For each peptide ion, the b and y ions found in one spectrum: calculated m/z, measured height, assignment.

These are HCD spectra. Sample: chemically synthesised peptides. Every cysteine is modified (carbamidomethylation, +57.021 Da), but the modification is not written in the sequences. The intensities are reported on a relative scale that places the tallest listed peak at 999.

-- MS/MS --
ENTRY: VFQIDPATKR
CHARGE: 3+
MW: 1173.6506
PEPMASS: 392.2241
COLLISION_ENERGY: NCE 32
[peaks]
175.1190:160 (y1), 247.1441:40 (b2), 286.6794:470 (y5++), 303.2139:40 (y2), 344.1928:40 (y6++),
375.2027:20 (b3), 400.7349:10 (y7++), 404.2616:160 (y3), 475.2987:220 (y4), 572.3515:999 (y5),
687.3784:200 (y6), 800.4625:100 (y7)

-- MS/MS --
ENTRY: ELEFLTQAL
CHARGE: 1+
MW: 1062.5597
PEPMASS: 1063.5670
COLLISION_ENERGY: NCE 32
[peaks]
132.1019:90 (y1), 243.1339:529 (b2), 331.1976:150 (y3), 372.1765:999 (b3), 519.2449:500 (b4),
632.3290:240 (b5), 733.3767:100 (b6), 932.4724:100 (b8)

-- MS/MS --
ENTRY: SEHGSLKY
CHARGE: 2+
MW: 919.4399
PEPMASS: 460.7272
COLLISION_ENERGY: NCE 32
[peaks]
182.0812:999 (y1), 217.0819:100 (b2), 310.1761:220 (y2), 352.6899:310 (y6++), 354.1408:250 (b3),
411.1623:170 (b4), 498.1943:440 (b5), 567.3137:120 (y5), 611.2784:350 (b6), 704.3726:110 (y6),
739.3734:100 (b7)

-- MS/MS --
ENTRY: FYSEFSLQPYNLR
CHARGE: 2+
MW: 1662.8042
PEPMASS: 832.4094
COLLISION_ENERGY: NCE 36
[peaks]
175.1190:250 (y1), 288.2030:60 (y2), 311.1390:190 (b2), 398.1711:90 (b3), 402.2459:60 (y3),
527.2136:30 (b4), 565.3093:40 (y4), 662.3621:999 (y5), 790.4206:250 (y6), 903.5047:250 (y7),
990.5367:470 (y8), 1137.6051:310 (y9), 1266.6477:100 (y10), 1353.6797:280 (y11)

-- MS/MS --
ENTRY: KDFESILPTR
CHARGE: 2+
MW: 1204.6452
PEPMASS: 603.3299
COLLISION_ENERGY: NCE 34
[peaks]
175.1190:274 (y1), 244.1292:406 (b2), 276.1666:33 (y2), 373.2194:725 (y3), 391.1976:176 (b3),
486.3035:494 (y4), 520.2402:88 (b4), 599.3875:318 (y5), 607.2722:55 (b5), 686.4196:999 (y6),
720.3563:77 (b6), 815.4622:516 (y7), 833.4404:66 (b7), 962.5306:801 (y8), 1077.5575:845 (y9)

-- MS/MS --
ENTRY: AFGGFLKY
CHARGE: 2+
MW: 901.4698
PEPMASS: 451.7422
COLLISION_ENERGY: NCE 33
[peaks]
182.0812:180 (y1), 219.1128:360 (b2), 276.1343:60 (b3), 285.6679:20 (y4++), 310.1761:999 (y2),
333.1557:60 (b4), 416.2236:60 (y7++), 423.2602:230 (y3), 570.3286:60 (y4), 627.3501:150 (y5),
684.3715:959 (y6), 831.4399:130 (y7)

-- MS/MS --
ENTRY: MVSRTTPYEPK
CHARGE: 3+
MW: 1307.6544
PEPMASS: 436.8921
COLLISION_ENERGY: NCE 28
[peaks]
147.1128:50 (y1), 231.1162:90 (b2), 244.1656:619 (y2), 288.1521:20 (b5++), 317.1658:110 (y5++),
338.6760:20 (b6++), 373.2082:30 (y3), 536.2715:40 (y4), 539.7800:969 (y9++), 575.2970:30 (b5),
589.3142:999 (y10++), 633.3243:230 (y5), 676.3447:80 (b6), 936.4608:30 (b8)

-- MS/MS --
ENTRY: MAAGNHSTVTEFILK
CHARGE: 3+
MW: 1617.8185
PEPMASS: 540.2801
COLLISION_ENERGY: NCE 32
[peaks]
147.1128:360 (y1), 203.0849:480 (b2), 260.1969:500 (y2), 274.1220:70 (b3), 291.6263:20 (b6++),
335.1423:40 (b7++), 373.2809:120 (y3), 520.3494:160 (y4), 550.2455:50 (b11++), 582.2453:10 (b6),
587.8270:250 (y10++), 644.8484:70 (y11++), 673.3591:200 (y12++), 708.8777:869 (y13++), 744.3963:999 (y14++),
750.4396:200 (y6), 770.3250:30 (b8), 849.5081:110 (y7), 950.5557:170 (y8), 1037.5878:280 (y9),
1099.4836:30 (b11), 1174.6466:40 (y10), 1246.5521:10 (b12)

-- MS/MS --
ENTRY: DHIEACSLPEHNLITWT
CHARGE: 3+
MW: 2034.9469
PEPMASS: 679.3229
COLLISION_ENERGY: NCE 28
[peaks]
120.0655:500 (y1), 253.0931:490 (b2), 306.1448:509 (y2), 366.1772:330 (b3), 407.1925:130 (y3),
463.7055:10 (b8++), 495.2198:150 (b4), 520.2766:10 (y4), 555.7825:10 (y9++), 566.2569:130 (b5),
645.2826:60 (b11++), 702.3041:500 (b12++), 726.2875:90 (b6), 735.8559:20 (y12++), 758.8461:999 (b13++),
813.3196:120 (b7), 815.3881:519 (b14++), 865.9120:390 (b15++), 926.4036:150 (b8), 958.9516:40 (b16++),
1110.5579:30 (y9), 1152.4990:30 (b10)

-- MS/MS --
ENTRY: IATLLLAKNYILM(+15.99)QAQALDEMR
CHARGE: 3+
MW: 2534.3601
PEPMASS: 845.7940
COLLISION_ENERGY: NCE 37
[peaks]
175.1190:829 (y1), 185.1284:480 (b2), 286.1761:579 (b3), 306.1594:649 (y2), 399.2602:440 (b4),
435.2020:999 (y3), 512.3442:310 (b5), 550.2289:380 (y4), 625.4283:190 (b6), 663.3130:460 (y5),
696.4655:160 (b7), 734.3502:869 (y6), 862.4088:759 (y7), 933.4459:859 (y8), 938.6033:270 (b9),
1061.5044:609 (y9), 1101.6666:300 (b10)

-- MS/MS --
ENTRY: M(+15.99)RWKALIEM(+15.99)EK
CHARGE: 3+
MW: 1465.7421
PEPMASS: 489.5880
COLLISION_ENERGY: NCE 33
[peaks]
147.1128:360 (y1), 276.1554:160 (y2), 304.1438:130 (b2), 309.6627:130 (b4++), 333.1624:40 (y5++),
345.1812:440 (b5++), 389.7044:40 (y6++), 401.7233:250 (b6++), 423.1908:340 (y3), 458.2653:80 (b7++),
489.2704:749 (y8++), 522.7866:40 (b8++), 552.2334:709 (y4), 582.3101:30 (y9++), 596.3043:40 (b9++),
618.3181:400 (b4), 665.3174:999 (y5), 689.3552:370 (b5), 778.4015:380 (y6), 802.4393:160 (b6),
849.4387:220 (y7), 1044.5659:20 (b8)

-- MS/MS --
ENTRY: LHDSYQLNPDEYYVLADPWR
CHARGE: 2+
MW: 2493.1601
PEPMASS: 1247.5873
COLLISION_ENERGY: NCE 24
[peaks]
175.1190:80 (y1), 251.1503:330 (b2), 366.1772:180 (b3), 453.2092:130 (b4), 458.2510:999 (y3),
573.2780:190 (y4), 616.2725:210 (b5), 644.3151:220 (y5), 744.3311:330 (b6), 757.3992:200 (y6),
856.4676:90 (y7), 857.4152:460 (b7), 971.4581:849 (b8), 1019.5309:60 (y8), 1068.5109:30 (b9),
1122.5159:40 (y18++), 1182.5942:100 (y9), 1183.5378:120 (b10), 1191.0453:100 (y19++), 1311.6368:80 (y10),
1312.5804:110 (b11), 1426.6637:30 (y11), 1475.6438:70 (b12), 1523.7166:719 (y12), 1637.7594:390 (y13),
1737.7755:110 (b14), 1750.8435:160 (y14), 1850.8595:70 (b15), 1878.9021:70 (y15), 1921.8967:60 (b16)

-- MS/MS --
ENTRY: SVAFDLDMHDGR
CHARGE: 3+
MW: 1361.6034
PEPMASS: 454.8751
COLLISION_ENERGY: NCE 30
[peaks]
175.1190:100 (y1), 187.1077:729 (b2), 232.1404:619 (y2), 242.6168:110 (y4++), 258.1448:140 (b3),
308.1370:180 (y5++), 347.1674:320 (y3), 365.6505:260 (y6++), 422.1925:340 (y7++), 479.7060:589 (y8++),
484.2263:460 (y4), 553.2402:519 (y9++), 588.7587:509 (y10++), 615.2668:669 (y5), 730.2937:999 (y6),
843.3777:440 (y7), 958.4047:909 (y8)